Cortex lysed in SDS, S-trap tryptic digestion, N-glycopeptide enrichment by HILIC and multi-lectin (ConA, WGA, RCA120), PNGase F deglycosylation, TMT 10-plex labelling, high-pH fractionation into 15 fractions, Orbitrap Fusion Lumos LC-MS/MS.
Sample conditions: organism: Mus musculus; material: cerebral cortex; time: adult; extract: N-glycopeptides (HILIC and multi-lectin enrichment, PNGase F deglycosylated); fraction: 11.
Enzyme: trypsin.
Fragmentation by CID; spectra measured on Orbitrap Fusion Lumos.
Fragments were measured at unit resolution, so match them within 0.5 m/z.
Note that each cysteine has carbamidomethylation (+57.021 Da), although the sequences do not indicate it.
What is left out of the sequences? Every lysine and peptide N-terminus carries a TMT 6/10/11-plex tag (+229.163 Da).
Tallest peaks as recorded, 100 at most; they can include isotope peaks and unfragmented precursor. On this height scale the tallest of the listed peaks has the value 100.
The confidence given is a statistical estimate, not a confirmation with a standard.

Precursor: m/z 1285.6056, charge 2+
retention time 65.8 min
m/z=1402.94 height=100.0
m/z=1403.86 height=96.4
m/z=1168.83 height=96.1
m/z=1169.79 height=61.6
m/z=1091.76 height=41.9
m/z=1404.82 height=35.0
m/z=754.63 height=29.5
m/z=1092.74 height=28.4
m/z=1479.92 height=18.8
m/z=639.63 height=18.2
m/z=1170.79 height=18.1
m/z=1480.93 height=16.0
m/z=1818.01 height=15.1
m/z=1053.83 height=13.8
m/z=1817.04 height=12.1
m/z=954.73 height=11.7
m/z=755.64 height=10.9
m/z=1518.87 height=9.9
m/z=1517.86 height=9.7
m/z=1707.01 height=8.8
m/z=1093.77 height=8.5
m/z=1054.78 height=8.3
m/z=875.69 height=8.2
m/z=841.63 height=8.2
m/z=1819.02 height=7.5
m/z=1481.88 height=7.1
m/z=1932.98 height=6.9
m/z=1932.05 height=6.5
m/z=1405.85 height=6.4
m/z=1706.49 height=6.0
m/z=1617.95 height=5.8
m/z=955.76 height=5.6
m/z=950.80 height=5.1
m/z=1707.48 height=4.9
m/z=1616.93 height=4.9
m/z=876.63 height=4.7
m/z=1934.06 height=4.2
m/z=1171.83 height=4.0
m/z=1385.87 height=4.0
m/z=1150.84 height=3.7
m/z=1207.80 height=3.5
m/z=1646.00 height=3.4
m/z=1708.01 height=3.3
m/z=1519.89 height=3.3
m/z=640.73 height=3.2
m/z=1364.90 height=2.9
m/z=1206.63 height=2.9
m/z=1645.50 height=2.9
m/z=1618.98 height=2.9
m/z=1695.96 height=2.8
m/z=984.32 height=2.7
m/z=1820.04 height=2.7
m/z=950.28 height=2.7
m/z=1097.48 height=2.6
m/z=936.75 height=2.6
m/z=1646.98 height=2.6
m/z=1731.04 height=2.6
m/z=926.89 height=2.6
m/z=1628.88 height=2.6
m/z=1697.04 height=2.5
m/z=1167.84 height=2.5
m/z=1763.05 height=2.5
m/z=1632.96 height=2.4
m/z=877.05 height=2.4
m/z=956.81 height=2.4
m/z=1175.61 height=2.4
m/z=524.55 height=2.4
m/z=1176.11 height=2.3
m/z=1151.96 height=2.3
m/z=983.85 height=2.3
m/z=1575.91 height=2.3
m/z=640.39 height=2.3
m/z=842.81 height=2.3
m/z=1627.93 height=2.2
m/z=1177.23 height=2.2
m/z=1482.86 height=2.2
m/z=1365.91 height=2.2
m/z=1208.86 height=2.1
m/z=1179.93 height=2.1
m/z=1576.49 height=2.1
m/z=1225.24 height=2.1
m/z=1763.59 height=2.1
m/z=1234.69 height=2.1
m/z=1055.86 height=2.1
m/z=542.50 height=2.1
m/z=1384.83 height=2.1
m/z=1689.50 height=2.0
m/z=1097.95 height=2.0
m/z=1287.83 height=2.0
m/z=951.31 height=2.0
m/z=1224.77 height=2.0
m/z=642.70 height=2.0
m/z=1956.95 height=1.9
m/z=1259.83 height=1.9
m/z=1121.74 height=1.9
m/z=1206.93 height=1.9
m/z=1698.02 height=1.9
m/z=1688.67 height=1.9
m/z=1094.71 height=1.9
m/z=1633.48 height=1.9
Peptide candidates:
1. FFN[Deamidated]DSIVDPVDSEWFGFYR, secure
Formula: C120[13C]4H165N24[15N]O35
Calculated monoisotopic mass: 2569.2004 Da
Backbone bonds with an ion: 11 of 18
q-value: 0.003
Neutral mass: 2569.197 Da
Matched peaks:
m/z 524.55: b2
m/z 542.50: y4
m/z 639.63: b3
m/z 754.63: b4
m/z 755.64: b4 13C
m/z 841.63: b5
m/z 842.81: b5 13C
m/z 875.69: y6
m/z 876.63: y6 13C
m/z 936.75: b6-H2O
m/z 954.73: b6
m/z 955.76: b6 13C
m/z 1053.83: b7
m/z 1054.78: b7 13C
m/z 1091.76: y8
m/z 1092.74: y8 13C
m/z 1150.84: b8-H2O
m/z 1151.96: b8-H2O 13C
m/z 1168.83: b8
m/z 1169.79: b8 13C
m/z 1287.83: y10-H2O
m/z 1364.90: b10
m/z 1365.91: b10 13C
m/z 1384.83: y11-H2O
m/z 1385.87: y11-NH3
m/z 1402.94: y11
m/z 1403.86: y11 13C
m/z 1479.92: b11
m/z 1480.93: b11 13C
m/z 1517.86: y12
m/z 1518.87: y12 13C
m/z 1616.93: y13
m/z 1617.95: y13 13C
m/z 1695.96: b13
m/z 1697.04: b13 13C
m/z 1817.04: y15
m/z 1818.01: y15 13C
m/z 1932.05: y16
m/z 1932.98: y16 13C